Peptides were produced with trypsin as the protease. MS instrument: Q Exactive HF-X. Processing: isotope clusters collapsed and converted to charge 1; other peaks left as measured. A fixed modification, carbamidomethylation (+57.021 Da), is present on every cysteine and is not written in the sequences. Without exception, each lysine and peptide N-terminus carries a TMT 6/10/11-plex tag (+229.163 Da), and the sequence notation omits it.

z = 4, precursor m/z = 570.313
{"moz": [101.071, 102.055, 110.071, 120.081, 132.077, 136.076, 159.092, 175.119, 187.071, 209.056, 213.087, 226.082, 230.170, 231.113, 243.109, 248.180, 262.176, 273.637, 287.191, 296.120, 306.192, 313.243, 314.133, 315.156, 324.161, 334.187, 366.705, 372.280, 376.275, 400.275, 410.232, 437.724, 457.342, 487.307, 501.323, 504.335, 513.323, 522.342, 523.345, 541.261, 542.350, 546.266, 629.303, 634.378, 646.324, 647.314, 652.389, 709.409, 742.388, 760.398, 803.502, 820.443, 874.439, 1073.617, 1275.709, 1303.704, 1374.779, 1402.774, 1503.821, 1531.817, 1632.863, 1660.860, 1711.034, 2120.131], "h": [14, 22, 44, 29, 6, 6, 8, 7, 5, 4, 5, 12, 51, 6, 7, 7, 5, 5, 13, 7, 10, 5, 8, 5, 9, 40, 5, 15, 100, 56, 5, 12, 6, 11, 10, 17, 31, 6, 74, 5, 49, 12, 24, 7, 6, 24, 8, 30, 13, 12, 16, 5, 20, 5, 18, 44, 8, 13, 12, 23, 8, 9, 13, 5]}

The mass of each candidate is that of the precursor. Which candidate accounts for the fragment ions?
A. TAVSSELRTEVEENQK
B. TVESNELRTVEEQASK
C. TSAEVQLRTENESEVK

A: TAVSSELRTEVEENQK. The counts of b and y ions that match are 8 for A, 3 for B and 1 for C.

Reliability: 99%
Fragment annotation:
mz,ion
101.071,imm Q
102.055,imm E
230.170,intact tag
376.275,y1
487.307,y2-17
501.323,b3
504.335,y2
1073.617,b8
1275.709,a10
1303.704,b10
1374.779,a11
1402.774,b11
1503.821,a12
1531.817,b12
1632.863,a13
1660.860,b13